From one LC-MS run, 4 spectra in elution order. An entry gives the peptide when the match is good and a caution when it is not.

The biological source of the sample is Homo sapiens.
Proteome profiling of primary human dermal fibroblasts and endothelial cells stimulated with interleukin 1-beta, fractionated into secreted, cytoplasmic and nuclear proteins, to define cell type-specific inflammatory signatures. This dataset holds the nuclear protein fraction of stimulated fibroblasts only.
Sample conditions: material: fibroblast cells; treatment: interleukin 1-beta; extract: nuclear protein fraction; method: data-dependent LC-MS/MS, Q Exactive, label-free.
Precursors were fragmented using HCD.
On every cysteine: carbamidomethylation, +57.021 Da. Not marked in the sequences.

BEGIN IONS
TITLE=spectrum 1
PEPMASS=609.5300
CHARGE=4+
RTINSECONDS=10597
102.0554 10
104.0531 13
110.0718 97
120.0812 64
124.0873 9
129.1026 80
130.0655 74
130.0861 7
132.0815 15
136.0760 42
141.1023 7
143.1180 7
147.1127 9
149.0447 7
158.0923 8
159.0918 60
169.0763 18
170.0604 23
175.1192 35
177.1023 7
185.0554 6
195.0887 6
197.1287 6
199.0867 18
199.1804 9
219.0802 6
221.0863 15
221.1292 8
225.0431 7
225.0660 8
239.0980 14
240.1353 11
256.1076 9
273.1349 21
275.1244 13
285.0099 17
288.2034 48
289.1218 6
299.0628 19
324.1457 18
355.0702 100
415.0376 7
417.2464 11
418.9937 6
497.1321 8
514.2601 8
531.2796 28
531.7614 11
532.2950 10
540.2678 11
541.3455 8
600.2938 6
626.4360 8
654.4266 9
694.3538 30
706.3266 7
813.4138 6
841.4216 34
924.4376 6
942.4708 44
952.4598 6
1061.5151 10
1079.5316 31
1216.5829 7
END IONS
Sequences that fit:
1) NWDDMEKIWHHTFYNELR with an M+1 precursor (about even)
2) N[Deamidated]WDDMEKIWHHTFYNELR (less likely)
Either deamidation, or the instrument picked a heavier isotope.
Observed mass: 2434.091 Da (M+1 peak)
Fragment matches for the leading candidate: y1 at 175.1192, y2 at 288.2034, y3 at 417.2464, y5 at 694.3538, y6 at 841.4216, y7 at 942.4708, y8 at 1079.5316, y8(2+) at 540.2678, y9 at 1216.5829, y14(2+) at 952.4598, y1-NH3 at 158.0923, y4-NH3 at 514.2601, y8-H2O at 1061.5151, y12-H2O(2+) at 813.4138, a2 at 273.1349, internal HH at 275.1244, internal WH at 324.1457, immonium E at 102.0554, immonium M at 104.0531, immonium H at 110.0718, immonium F at 120.0812, immonium Y at 136.0760, immonium W at 159.0918

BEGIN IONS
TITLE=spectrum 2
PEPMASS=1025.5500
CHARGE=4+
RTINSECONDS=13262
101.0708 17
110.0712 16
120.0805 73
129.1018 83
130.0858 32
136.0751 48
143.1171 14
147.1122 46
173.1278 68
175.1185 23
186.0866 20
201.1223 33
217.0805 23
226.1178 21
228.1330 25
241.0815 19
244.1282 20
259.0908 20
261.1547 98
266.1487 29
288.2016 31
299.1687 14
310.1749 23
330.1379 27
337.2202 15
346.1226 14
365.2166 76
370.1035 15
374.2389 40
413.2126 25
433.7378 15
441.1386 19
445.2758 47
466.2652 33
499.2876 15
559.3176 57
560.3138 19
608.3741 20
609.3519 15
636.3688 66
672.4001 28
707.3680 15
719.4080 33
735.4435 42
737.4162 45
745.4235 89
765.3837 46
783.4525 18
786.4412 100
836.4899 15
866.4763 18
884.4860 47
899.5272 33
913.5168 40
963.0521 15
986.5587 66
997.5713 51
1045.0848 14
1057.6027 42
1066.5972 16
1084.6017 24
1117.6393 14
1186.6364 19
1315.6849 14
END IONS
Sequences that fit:
1) [Acetyl]-MATVTALRRTVPPAVTGITFLSGGQSEEEASINLNAINK (highly likely)
Modifications: acetylation on the N-terminus
Observed mass: 4098.171 Da
Fragment matches: y1 at 147.1122, y2 at 261.1547, y3 at 374.2389, y4 at 445.2758, y5 at 559.3176, y6 at 672.4001, y7 at 786.4412, y8 at 899.5272, y9 at 986.5587, y10 at 1057.6027, y11 at 1186.6364, y12 at 1315.6849, y1-H2O at 129.1018, y1-NH3 at 130.0858, y2-NH3 at 244.1282, b14-H2O(2+) at 745.4235, internal PPA at 266.1487, internal LNA at 299.1687, internal SGGQ at 330.1379, internal SEE at 346.1226, internal VPPA at 365.2166, internal NLNA at 413.2126, internal PPAVT at 466.2652, immonium Q at 101.0708, immonium F at 120.0805

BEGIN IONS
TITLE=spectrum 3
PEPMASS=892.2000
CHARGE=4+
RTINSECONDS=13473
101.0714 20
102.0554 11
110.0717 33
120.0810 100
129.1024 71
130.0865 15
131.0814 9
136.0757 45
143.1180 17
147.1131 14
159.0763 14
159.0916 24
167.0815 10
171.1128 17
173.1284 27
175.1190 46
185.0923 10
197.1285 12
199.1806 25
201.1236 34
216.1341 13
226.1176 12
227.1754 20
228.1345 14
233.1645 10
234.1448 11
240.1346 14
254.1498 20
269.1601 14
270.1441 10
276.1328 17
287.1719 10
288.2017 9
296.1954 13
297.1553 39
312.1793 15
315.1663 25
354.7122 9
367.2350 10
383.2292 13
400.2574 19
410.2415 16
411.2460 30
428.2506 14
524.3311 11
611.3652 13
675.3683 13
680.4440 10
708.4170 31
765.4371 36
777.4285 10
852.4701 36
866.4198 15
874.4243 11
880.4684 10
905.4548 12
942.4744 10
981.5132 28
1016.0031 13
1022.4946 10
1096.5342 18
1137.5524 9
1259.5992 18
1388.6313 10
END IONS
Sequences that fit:
1) IGGSILASLSTFQQMWISKQEYDESGPSIVHR with an M+1 precursor (highly likely)
Modifications: none
Observed mass: 3564.771 Da (M+1 peak)
Fragment matches: y1 at 175.1190, y2 at 312.1793, y3 at 411.2460, y4 at 524.3311, y5 at 611.3652, y6 at 708.4170, y6(2+) at 354.7122, y7 at 765.4371, y8 at 852.4701, y9 at 981.5132, y10 at 1096.5342, y11 at 1259.5992, y15(2+) at 866.4198, y17(2+) at 1016.0031, b2 at 171.1128, b3 at 228.1345, b4 at 315.1663, b5 at 428.2506, b4-H2O at 297.1553, b5-H2O at 410.2415, a2 at 143.1180, a4 at 287.1719, a5 at 400.2574, internal AS-CO at 131.0814, internal AS at 159.0763, internal PS-H2O at 167.0815, internal SI-CO at 173.1284, internal PS at 185.0923, internal IL-CO at 199.1806, internal SI at 201.1236, internal SK at 216.1341, internal IL at 227.1754, internal FQ at 276.1328, immonium Q at 101.0714, immonium E at 102.0554, immonium H at 110.0717, immonium F at 120.0810, immonium Y at 136.0757, immonium W at 159.0916

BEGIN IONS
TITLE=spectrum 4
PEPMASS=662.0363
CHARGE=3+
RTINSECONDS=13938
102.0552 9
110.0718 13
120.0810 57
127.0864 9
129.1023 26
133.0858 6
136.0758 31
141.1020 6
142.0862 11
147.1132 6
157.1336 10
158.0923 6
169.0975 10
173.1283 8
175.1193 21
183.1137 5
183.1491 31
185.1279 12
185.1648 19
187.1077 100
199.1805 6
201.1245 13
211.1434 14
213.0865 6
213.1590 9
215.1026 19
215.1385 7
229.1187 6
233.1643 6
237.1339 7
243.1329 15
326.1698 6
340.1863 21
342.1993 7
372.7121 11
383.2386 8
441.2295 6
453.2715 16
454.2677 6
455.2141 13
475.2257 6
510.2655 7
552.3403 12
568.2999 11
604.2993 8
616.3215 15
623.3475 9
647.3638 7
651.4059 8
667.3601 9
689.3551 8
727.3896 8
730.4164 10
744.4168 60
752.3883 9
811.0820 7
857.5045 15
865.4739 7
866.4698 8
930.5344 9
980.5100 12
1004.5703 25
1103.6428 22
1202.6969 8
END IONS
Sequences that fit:
1) DVDPIELVVFLPALCRK (almost certain)
Modifications: only the fixed ones
Observed mass: 1983.087 Da
Fragment matches: y1 at 147.1132, y5 at 647.3638, y6 at 744.4168, y6(2+) at 372.7121, y7 at 857.5045, y8 at 1004.5703, y9 at 1103.6428, y10 at 1202.6969, b2 at 215.1026, y1-H2O at 129.1023, y6-NH3 at 727.3896, a2 at 187.1077, internal DPI at 326.1698, internal PIE at 340.1863, internal ELV at 342.1993, internal PIEL at 453.2715, internal DPIE at 455.2141, internal PIELV at 552.3403, internal PIELVV at 651.4059, immonium E at 102.0552, immonium F at 120.0810